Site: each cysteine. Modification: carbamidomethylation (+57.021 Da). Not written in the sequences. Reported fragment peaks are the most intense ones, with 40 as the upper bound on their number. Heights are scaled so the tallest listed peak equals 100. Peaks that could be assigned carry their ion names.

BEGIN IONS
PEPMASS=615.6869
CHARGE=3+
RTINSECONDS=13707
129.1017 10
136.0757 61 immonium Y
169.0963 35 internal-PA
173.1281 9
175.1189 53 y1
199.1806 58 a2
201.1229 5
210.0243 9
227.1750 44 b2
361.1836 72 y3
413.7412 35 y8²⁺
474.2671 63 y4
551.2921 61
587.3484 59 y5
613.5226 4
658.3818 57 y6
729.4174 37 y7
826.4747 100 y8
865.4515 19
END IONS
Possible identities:
  LLLNTLYTSPAALLGER [99%]
Formula: C84H141N21O25
Cleavages seen: 8 of 16
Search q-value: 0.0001
Source protein: 4-alpha-glucanotransferase (malQ, Q88FN7)
Organism: Pseudomonas putida
Observed mass: 1844.039 Da
Residues whose order the peaks leave open: L3-S9, G15-E16

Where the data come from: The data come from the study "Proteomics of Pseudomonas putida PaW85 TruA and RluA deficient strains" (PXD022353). Sample origin: Pseudomonas putida KT2440. The sample: strain: PaW85 (KT2440 isogenic); material: whole cells; genotype: truA deletion; medium: M9 glucose + casamino acids; time: mid-log phase. Peptides were produced with trypsin as the protease. Acquisition was done on LTQ Orbitrap XL.